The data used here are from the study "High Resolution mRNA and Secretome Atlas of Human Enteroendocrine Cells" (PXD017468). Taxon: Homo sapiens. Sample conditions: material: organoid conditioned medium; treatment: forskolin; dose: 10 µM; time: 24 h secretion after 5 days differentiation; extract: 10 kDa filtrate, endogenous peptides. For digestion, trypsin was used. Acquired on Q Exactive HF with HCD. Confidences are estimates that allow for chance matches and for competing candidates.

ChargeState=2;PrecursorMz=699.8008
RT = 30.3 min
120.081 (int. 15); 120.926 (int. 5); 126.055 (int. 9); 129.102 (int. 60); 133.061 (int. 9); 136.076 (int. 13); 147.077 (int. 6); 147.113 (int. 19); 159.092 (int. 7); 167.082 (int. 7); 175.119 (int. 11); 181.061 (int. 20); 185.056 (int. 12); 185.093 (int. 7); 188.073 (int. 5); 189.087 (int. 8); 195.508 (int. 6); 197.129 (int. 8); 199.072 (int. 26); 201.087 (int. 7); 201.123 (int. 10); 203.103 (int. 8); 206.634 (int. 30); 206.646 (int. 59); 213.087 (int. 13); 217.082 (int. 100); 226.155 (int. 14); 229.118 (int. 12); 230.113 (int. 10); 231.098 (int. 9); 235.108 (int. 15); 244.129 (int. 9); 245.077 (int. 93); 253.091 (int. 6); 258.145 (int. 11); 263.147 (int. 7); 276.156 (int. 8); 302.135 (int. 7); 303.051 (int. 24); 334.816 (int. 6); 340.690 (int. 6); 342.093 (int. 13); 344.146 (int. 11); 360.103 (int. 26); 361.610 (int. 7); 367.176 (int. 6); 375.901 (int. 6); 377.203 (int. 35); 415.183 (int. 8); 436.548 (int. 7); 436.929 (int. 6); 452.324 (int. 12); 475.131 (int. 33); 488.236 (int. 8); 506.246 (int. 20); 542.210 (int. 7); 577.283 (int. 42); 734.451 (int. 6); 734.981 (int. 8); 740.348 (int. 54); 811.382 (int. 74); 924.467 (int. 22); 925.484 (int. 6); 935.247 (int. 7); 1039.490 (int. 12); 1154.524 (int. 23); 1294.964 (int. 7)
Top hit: DEDDLAYAETEK (firm)
PTMs: none
Calculated mass: 1397.5834 Da
Mass error: +2.6 ppm
Matched intensity: 65%
Cleavages seen: 10 of 11
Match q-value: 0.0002
Precursor neutral mass: 1397.587 Da
Peptide ends: one end was not made by the enzyme
Stretches of unproven order: D1-E2
Peak annotations:
| m/z | ion |
|---|---|
| 147.11 | y1 |
| 276.16 | y2 |
| 377.20 | y3 |
| 506.25 | y4 |
| 577.28 | y5 |
| 740.35 | y6 |
| 811.38 | y7 |
| 924.47 | y8 |
| 1039.49 | y9 |
| 1154.52 | y10 |
| 245.08 | b2 |
| 360.10 | b3 |
| 475.13 | b4 |
| 129.10 | y1-H2O |
| 258.15 | y2-H2O |
| 488.24 | y4-H2O |
| 342.09 | b3-H2O |
| 217.08 | a2 |
| 201.09 | int(AE) |
| 201.12 | int(DL-CO) |
| 203.10 | int(ET-CO) |
| 213.09 | int(ET-H2O) |
| 229.12 | int(DL) |
| 231.10 | int(ET) |
| 235.11 | int(AY) |
| 302.14 | int(AET) |
| 344.15 | int(DDL) |
| 415.18 | int(DDLA) |
| 136.08 | imm Y |